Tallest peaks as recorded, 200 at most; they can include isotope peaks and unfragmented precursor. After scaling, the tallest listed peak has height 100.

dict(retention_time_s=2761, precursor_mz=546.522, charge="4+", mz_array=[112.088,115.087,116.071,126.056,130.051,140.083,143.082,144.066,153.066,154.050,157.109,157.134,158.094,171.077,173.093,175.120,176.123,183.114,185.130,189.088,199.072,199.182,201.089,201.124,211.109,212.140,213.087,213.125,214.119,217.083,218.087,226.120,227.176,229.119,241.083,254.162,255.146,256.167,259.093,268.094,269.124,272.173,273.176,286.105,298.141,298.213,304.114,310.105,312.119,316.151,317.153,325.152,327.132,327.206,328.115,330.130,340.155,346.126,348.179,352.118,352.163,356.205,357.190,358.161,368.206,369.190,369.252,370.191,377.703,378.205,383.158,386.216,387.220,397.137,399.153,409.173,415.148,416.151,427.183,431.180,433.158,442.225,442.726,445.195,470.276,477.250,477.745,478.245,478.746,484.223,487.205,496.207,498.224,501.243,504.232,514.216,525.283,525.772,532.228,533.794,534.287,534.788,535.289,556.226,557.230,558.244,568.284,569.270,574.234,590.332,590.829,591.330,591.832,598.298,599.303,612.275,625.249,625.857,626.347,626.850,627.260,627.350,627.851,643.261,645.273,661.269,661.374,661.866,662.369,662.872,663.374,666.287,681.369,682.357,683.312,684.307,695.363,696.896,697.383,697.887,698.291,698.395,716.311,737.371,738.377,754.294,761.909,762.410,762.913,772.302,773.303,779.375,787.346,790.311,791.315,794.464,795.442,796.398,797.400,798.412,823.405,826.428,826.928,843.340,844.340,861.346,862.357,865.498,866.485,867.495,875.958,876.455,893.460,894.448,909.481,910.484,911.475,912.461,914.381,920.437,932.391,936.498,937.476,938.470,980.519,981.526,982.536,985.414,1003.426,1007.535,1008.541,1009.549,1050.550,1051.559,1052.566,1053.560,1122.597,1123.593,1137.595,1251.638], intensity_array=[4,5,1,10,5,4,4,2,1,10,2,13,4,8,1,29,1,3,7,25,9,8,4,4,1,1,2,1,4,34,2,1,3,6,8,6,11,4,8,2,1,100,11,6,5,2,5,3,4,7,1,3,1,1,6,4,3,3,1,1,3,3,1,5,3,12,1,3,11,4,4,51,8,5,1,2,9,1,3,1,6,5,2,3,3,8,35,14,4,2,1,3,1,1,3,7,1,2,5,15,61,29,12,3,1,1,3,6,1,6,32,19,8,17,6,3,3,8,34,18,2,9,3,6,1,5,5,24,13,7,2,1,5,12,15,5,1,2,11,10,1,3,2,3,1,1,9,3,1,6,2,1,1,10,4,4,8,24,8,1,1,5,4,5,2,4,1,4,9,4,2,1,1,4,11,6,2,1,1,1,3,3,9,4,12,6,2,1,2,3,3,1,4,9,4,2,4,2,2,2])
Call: SESEVEEAAAIIAQ[+0.9840]RPDNPR - confident
Matched intensity: 72%; Bonds covered: 18 of 19; From protein: Drebrin (DBN1, Q16643); Neutral mass: 2182.059 Da; Stretches of unproven order: S1-E2
Peak assignments: 175.120 y1; 272.173 y2; 386.216 y3; 501.243 y4; 598.298 y5; 377.703 y6(2+); 442.225 y7(2+); 477.745 y8(2+); 534.287 y9(2+); 590.829 y10(2+); 626.347 y11(2+); 661.866 y12(2+); 697.383 y13(2+); 761.909 y14(2+); 826.428 y15(2+); 875.958 y16(2+); 217.083 b2; 304.114 b3; 433.158 b4; 532.228 b5; 661.269 b6; 790.311 b7; 861.346 b8; 932.391 b9; 1003.426 b10; 157.109 y1-H2O; 158.094 y1-NH3; 254.162 y2-H2O; 255.146 y2-NH3; 368.206 y3-H2O; 369.190 y3-NH3; 484.223 y4-NH3; 737.371 y6-NH3; 525.283 y9-H2O(2+); 525.772 y9-NH3(2+); 199.072 b2-H2O; 286.105 b3-H2O; 415.148 b4-H2O; 514.216 b5-H2O; 643.261 b6-H2O; 772.302 b7-H2O; 843.340 b8-H2O; 914.381 b9-H2O; 985.414 b10-H2O; 189.088 a2; 504.232 a5; 115.087 int AA-CO; 143.082 int AA; 157.134 int AI-CO; 173.093 int EA-CO; 185.130 int AI; 199.182 int II-CO; 201.089 int EA; 201.124 int EV-CO; 211.109 int EV-H2O; 213.087 int PD; 214.119 int AAA; 227.176 int II; 229.119 int EV; 241.083 int EE-H2O; 256.167 int AAI; 259.093 int EE; 298.141 int SEV-H2O; 298.213 int AII; 312.119 int EEA-H2O; 316.151 int SEV; 327.132 int PDN; 327.206 int AAAI; 328.115 int ESE-H2O; 330.130 int EEA; 346.126 int ESE; 357.190 int AQ[+0.9840]R; 358.161 int EVE; 369.252 int AAII; 445.195 int ESEV; 470.276 int IAQ[+0.9840]R; 487.205 int EVEE; 112.088 imm(R-NH3); 176.123 y1 iso1; 218.087 b2 iso1; 273.176 y2 iso1; 317.153 int SEV iso1; 370.191 y3-NH3 iso1; 378.205 y6(2+) iso1; 387.220 y3 iso1; 416.151 b4-H2O iso1; 442.726 y7(2+) iso1; 478.245 y8(2+) iso1; 478.746 y8(2+) iso2; 534.788 y9(2+) iso1; 535.289 y9(2+) iso2; 591.330 y10(2+) iso1; 591.832 y10(2+) iso2; 599.303 y5 iso1; 626.850 y11(2+) iso1; 627.350 y11(2+) iso2; 627.851 y11(2+) iso3; 662.369 y12(2+) iso1; 662.872 y12(2+) iso2; 663.374 y12(2+) iso3; 697.887 y13(2+) iso1; 698.395 y13(2+) iso2; 738.377 y6-NH3 iso1; 762.410 y14(2+) iso1; 762.913 y14(2+) iso2; 773.303 b7-H2O iso1; 791.315 b7 iso1; 826.928 y15(2+) iso1; 844.340 b8-H2O iso1; 862.357 b8 iso1; 876.455 y16(2+) iso1

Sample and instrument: Species of origin: Homo sapiens. The proteins underwent trypsin digestion. Peptide fragmentation: HCD.